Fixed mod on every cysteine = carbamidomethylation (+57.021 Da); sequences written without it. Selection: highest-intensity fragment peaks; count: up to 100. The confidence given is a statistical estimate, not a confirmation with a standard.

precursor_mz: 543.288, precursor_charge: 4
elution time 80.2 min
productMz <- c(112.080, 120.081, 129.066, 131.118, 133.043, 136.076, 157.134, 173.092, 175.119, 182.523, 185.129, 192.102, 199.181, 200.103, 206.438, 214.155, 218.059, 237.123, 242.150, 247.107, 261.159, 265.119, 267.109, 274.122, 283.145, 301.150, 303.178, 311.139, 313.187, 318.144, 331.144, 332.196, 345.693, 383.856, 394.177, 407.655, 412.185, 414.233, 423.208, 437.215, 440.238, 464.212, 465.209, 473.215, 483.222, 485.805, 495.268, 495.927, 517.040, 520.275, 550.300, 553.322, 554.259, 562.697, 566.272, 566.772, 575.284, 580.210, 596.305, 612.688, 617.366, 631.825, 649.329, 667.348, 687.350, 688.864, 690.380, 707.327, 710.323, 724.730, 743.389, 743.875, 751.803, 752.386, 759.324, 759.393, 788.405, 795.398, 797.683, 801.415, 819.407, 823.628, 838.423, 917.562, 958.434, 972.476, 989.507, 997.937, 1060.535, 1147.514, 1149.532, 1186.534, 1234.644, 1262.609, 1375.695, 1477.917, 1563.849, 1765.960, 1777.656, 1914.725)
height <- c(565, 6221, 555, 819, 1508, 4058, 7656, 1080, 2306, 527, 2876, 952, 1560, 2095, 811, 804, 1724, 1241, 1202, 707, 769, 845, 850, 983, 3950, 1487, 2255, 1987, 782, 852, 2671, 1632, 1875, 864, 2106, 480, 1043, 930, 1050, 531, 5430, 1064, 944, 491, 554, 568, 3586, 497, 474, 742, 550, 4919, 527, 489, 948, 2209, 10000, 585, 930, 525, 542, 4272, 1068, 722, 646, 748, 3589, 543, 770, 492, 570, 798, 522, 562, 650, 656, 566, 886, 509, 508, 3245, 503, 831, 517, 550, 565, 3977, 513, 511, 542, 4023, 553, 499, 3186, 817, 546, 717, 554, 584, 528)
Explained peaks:
y1 +R 175.119
y2 +Q 303.178
y3 +H 440.238
y4 +L 553.322
y5 +H 690.380
y5^2 345.693
y6 +E 819.407
y9^2 +CGL 575.284
y9^3 383.856
y10^2 +I 631.825
y12^2 +QI 752.386
y14^2 +TA 838.423
b2 +AL 185.129
b3 +F 332.196
b4 +Y 495.268
b5 +T 596.305
b6 +A 667.348
b7 +Q 795.398
y3-NH3 423.208
y6-H2O 801.415
y9-H2O^2 566.272
y9-NH3^2 566.772
y12-H2O^2 743.389
y12-NH3^2 743.875
b6-H2O 649.329
b17-H2O^2 989.507
a2 157.134
internal TA 173.092
internal AQ 200.103
internal QI-CO 214.155
internal CG 218.059
internal YT-CO 237.123
internal QI 242.150
internal YT-H2O 247.107
internal LF 261.159
internal YT 265.119
internal EH 267.109
internal IC 274.122
internal FY-CO 283.145
internal TAQ 301.150
internal FY 311.139
internal AQI 313.187
internal ICG 331.144
internal FYT-H2O 394.177
internal FYT 412.185
internal TAQI 414.233
internal GLEH 437.215
internal YTAQ 464.212
internal FYTA 483.222
imm(F) 120.081
imm(C(cam)) 133.043
imm(Y) 136.076
Plausible peptides:
  ALFYTAQIICGLEHLHQR, very high
Mods: only the fixed ones | Monoisotopic mass: 2169.1153 Da | Matched intensity: 76% | Bond coverage: 14 of 17 | Species: Homo sapiens | Stretches of unproven order: A1-L2, C10-L12

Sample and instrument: The sample under study is from Homo sapiens. The sample: clinical group: histologically normal; time: adult; material: retina; extract: SDS-PAGE gel protein fractionation; method: gel fractionation, LTQ Orbitrap Elite; fraction: 11. Proteolysis: trypsin. How were the ions fragmented? By HCD.